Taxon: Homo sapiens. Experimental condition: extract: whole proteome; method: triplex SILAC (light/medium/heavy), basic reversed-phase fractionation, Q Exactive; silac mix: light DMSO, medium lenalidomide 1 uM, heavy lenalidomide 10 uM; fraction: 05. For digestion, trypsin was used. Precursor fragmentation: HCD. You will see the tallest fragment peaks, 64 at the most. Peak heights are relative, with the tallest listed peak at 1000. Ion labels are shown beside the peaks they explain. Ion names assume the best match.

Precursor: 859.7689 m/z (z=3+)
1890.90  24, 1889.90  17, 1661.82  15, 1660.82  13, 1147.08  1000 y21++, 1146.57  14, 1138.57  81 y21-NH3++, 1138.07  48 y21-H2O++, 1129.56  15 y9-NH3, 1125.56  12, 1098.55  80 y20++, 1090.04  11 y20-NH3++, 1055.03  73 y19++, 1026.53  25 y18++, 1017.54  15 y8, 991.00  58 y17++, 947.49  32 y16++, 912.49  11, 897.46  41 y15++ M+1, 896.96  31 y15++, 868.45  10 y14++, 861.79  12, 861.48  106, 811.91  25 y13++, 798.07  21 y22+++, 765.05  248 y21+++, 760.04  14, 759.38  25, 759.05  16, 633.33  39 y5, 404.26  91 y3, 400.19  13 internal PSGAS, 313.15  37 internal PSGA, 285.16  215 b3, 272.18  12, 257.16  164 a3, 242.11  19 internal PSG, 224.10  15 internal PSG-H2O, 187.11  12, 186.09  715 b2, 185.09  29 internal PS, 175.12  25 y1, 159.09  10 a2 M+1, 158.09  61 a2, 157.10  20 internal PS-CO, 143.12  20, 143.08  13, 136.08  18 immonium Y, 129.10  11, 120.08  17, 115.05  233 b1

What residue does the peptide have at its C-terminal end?
The residue is arginine (R).

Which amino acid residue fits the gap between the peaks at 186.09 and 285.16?
Delta = 99.07; match: valine (V) (residue mass 99.07).

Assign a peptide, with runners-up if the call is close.
(carb)-AAVPSGASTGIYEALELRDNDKTR [0.99]